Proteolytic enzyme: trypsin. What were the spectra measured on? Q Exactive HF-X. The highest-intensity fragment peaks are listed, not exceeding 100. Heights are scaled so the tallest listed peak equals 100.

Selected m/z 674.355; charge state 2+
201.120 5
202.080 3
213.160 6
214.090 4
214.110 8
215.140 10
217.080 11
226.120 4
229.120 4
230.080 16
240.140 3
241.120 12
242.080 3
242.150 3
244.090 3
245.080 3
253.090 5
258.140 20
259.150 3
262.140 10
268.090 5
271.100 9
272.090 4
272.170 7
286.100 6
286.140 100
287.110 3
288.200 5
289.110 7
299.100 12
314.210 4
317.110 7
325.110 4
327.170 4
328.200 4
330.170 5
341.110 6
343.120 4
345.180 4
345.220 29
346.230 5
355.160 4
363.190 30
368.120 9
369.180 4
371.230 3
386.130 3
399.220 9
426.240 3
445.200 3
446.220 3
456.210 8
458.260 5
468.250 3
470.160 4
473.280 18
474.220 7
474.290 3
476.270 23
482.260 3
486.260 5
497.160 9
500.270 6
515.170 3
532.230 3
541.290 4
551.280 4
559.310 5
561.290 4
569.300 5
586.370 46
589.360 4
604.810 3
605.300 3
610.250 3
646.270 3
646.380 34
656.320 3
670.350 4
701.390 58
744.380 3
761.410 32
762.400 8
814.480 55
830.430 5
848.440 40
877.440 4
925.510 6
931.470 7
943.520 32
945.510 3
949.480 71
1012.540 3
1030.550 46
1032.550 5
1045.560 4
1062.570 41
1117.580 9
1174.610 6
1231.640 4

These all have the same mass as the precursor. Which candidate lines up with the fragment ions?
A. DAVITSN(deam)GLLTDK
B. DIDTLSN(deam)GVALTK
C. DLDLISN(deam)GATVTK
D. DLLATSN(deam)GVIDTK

Option A, DAVITSN(deam)GLLTDK. Matches among the b and y ions: 12 for A, 2 for B, 1 for C and 3 for D.

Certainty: 0.99
Peaks accounted for: y2 (262.14), y3 (363.19), y4 (476.27), y5 (589.36), y6 (646.38), y7 (761.41), y8 (848.44), y9 (949.48), y10 (1062.57), b3 (286.14), b4 (399.22), b5 (500.27), y3-18 (345.18), y4-18 (458.26), y7-17 (744.38), y8-18 (830.43), y9-18 (931.47), y10-17 (1045.56), b5-18 (482.26), b6-18 (569.30), a3 (258.14), a4 (371.23), internal VI (213.16), internal IT (215.14), internal TD (217.08), internal VIT (314.21)